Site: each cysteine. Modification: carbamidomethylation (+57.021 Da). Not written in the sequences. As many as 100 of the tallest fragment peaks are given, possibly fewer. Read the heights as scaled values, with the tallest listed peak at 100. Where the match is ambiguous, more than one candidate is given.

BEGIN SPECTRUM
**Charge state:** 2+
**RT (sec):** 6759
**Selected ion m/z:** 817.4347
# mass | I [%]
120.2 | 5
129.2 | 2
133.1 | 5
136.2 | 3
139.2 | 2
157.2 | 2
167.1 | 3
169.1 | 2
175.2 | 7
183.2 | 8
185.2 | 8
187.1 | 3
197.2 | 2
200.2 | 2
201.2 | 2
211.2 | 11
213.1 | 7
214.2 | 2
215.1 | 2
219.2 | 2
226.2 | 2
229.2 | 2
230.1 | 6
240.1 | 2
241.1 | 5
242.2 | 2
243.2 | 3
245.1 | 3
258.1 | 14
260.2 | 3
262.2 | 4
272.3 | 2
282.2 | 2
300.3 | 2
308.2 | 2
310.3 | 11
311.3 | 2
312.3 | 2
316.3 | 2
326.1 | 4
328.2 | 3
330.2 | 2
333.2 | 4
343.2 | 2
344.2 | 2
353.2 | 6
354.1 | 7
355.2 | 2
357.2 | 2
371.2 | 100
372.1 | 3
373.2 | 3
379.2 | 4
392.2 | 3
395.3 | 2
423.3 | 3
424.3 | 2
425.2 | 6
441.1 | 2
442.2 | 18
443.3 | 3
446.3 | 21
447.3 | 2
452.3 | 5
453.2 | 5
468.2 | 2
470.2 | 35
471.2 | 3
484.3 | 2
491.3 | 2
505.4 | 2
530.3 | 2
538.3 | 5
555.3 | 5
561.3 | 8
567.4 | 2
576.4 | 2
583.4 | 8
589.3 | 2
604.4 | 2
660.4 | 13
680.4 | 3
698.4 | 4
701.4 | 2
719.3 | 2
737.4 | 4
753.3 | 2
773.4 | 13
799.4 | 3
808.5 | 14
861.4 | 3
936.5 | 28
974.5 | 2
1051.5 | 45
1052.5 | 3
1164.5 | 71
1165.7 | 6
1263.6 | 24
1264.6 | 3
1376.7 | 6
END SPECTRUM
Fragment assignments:
175.2,y1
262.2,y2
333.2,y3
446.3,y4
561.3,y5
660.4,y6
773.4,y7
936.5,y8
1051.5,y9
1164.5,y10
1263.6,y11
737.4,y13^2
258.1,b2
371.2,b3
470.2,b4
583.4,b5
698.4,b6
861.4,b7
974.5,b8
245.1,y2-NH3
353.2,b3-H2O
452.3,b4-H2O
680.4,b6-H2O
133.1,a1
230.1,a2
442.2,a4
555.3,a5
808.5,precursor-H2O^2
372.1,b3 M+1
447.3,y4 M+1
471.2,b4 M+1
1052.5,y9 M+1
1165.7,y10 M+1
1264.6,y11 M+1
Top hit: CPLVIDYLVDLASR
Match confidence: firm, 99%
Runners-up: none
Molecular formula: C73H120N18O22S
Monoisotopic mass: 1632.8545 Da
Mass error: +0.2 ppm
Explained intensity: 70%
Cleavages seen: 13 of 13
Neutral mass: 1632.855 Da
Residues whose order the peaks leave open: none

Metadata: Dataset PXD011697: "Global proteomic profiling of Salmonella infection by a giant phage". This sample is of Salmonella phage SPN3US origin. Proteins were subjected to digestion with trypsin. Acquisition was done on Orbitrap Fusion Lumos. Fragment tolerance: 0.5 m/z.